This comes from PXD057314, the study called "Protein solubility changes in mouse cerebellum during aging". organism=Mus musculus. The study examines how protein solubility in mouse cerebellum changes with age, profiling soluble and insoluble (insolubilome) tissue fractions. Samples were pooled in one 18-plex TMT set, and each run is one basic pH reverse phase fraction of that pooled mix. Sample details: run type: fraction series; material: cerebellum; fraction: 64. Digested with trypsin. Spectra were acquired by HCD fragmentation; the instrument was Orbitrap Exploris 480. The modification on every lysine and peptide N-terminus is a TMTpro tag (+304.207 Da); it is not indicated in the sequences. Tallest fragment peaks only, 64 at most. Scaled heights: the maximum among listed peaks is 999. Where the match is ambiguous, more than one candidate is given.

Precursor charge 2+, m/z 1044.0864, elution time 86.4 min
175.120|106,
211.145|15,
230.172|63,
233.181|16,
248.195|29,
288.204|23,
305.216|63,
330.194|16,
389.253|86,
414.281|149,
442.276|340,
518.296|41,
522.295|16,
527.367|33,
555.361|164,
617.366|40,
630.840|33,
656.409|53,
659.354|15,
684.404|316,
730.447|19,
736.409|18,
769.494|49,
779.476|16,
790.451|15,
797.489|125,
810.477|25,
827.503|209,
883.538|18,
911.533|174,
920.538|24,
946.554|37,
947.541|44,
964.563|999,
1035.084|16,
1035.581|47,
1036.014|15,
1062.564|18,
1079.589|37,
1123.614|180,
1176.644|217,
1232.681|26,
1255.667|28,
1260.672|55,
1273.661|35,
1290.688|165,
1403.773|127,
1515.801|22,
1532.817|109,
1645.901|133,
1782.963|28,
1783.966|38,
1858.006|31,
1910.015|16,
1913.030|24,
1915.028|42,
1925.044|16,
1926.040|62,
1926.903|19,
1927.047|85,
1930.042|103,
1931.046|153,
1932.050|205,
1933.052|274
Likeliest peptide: HLEINPDHPIVETLR
Est. probability: 0.99
Other possibilities: none
Elemental formula: C87[13C]7H152N24[15N]2O27; Monoisotopic mass: 2086.1496 Da; Precursor mass error: +4.2 ppm; Matched intensity: 77%; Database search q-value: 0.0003; Protein's organism: Mus musculus; Neutral mass: 2086.158 Da; Order not shown by the fragments: none
Peak assignments: [(964.563, "y8"), (442.276, "b1"), (684.404, "b3"), (1176.644, "y10"), (827.503, "y7"), (1123.614, "b7"), (911.533, "b5"), (1290.688, "y11"), (555.361, "b2"), (414.281, "a1"), (1645.901, "y14"), (1403.773, "y12"), (797.489, "b4"), (1532.817, "y13"), (175.120, "y1"), (389.253, "y3"), (305.216, "whole tag"), (1260.672, "b8"), (656.409, "a3"), (769.494, "a4"), (1035.581, "parent-NH3^2"), (947.541, "y8-NH3"), (518.296, "y4"), (617.366, "y5"), (1079.589, "y9"), (946.554, "y8-H2O"), (1273.661, "y11-NH3"), (630.840, "b8^2"), (527.367, "a2"), (1232.681, "a8"), (810.477, "y7-NH3"), (288.204, "y2"), (1515.801, "y13-NH3"), (730.447, "y6"), (1062.564, "y9-NH3"), (883.538, "a5"), (779.476, "b4-H2O"), (1035.084, "parent-H2O^2"), (211.145, "int. PI"), (659.354, "int. PDHPIV")]